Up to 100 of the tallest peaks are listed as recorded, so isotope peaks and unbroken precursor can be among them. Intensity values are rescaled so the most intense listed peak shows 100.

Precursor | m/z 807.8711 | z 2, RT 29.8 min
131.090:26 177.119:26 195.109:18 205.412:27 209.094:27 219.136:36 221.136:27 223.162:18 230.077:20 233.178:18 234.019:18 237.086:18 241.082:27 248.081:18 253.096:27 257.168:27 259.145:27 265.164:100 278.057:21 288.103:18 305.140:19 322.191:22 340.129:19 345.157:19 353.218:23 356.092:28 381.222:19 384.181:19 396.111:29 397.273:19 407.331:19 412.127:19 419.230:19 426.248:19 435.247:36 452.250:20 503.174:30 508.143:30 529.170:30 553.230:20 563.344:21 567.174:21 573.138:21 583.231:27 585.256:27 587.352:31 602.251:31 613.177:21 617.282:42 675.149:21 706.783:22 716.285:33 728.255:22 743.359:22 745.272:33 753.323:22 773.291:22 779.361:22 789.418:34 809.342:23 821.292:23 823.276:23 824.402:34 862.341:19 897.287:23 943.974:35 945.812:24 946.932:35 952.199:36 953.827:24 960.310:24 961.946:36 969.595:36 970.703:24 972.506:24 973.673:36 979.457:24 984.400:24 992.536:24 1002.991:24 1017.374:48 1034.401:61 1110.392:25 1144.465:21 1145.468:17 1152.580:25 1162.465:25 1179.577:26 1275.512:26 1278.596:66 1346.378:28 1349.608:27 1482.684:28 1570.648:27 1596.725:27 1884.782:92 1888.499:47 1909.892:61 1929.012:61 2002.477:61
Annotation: [(248.081, "y2"), (773.291, "y7"), (1034.401, "y9"), (1162.465, "y10"), (1275.512, "y11"), (743.359, "y13++"), (1482.684, "b13"), (230.077, "y2-H2O"), (1017.374, "y9-NH3"), (1144.465, "y10-H2O"), (209.094, "b2-H2O"), (435.247, "b4-H2O"), (824.402, "b7-H2O"), (1278.596, "b11-H2O"), (1349.608, "b12-H2O"), (1145.468, "y10-H2O iso1")]
Likeliest peptide: EPIIQNFCHDVADN
Probability: 99%
Molecular formula: C69H103N19O24S | Theoretical neutral mass: 1613.7144 Da | Error: +8.2 ppm | Bond coverage: 7 of 13 | Protein: Golgi apparatus protein 1 (GLG1, Q92896) | Location: 697-710 | Protein's organism: Homo sapiens | Observed mass: 1613.728 Da | Order taken from the database: P2-I3, N6-F7, C8-A12

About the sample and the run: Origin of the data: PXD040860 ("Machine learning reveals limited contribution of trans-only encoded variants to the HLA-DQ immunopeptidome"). Sample source (organism): Homo sapiens. Sample conditions: run type: fraction series; strain: IHW09063; material: HLA-homozygous B lymphoblastoid cells; medium: RPMI with 15% fetal bovine serum and sodium pyruvate; extract: HLA-DQ-bound peptides (SPVL3 antibody affinity eluate); fraction: RP-HPLC fraction 21. No protease was used to prepare these peptides. Source instrument: TripleTOF 5600.